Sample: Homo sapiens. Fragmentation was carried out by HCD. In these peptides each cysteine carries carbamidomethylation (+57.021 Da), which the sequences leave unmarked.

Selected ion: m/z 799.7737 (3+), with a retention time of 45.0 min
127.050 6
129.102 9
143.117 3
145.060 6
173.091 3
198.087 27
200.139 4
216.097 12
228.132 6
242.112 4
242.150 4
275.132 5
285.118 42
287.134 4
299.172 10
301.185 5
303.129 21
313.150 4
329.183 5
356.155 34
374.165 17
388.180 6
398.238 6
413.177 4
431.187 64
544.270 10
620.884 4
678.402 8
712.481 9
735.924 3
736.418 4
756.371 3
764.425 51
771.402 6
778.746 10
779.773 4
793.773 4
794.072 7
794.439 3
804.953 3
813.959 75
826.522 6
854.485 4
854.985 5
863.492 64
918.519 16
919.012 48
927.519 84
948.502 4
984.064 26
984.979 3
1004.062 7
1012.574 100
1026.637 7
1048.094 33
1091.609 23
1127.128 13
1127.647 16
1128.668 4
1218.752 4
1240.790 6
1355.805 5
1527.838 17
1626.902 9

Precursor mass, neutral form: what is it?
Result 2396.299 Da; calc: (m/z − 1.00728) × 3.

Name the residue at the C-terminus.
Lysine, i.e. K.

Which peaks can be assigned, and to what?
129.102 = y_1-H2O; 145.060 = b_1; 198.087 = b_2-H2O; 200.139 = y_2-H2O; 216.097 = b_2; 228.132 = internal-QV; 242.150 = internal-IQ; 275.132 = a_3; 285.118 = b_3-H2O; 287.134 = internal-ASAG; 299.172 = internal-GIQ; 303.129 = b_3; 313.150 = internal-TNP; 329.183 = internal-SAGI; 356.155 = b_4-H2O; 374.165 = b_4; 398.238 = internal-GIQV; 413.177 = b_5-H2O; 431.187 = b_5; 544.270 = b_6; 620.884 = y_11++; 678.402 = y_12++; 712.481 = y_6; 764.425 = y_14++; 771.402 = b_8; 793.773 = prec-H2O+++; 804.953 = y_15-H2O++; 813.959 = y_15++; 826.522 = y_7; 854.485 = y_16-H2O++; 854.985 = y_16-NH3++; 863.492 = y_16++; 918.519 = y_17-H2O++; 919.012 = y_17-NH3++; 927.519 = y_17++; 984.064 = y_18++; 1004.062 = y_19-NH3++; 1012.574 = y_19++; 1026.637 = y_9; 1048.094 = y_20++; 1091.609 = y_21++; 1127.128 = y_22++; 1355.805 = y_12; 1527.838 = y_14; 1626.902 = y_15

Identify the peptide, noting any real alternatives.
(carb)-TASAGIQVVGDDLTVTNPKRIAK
Certainty: very strong

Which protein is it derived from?
Alpha-enolase (ENO1, P06733), residues 308 to 330.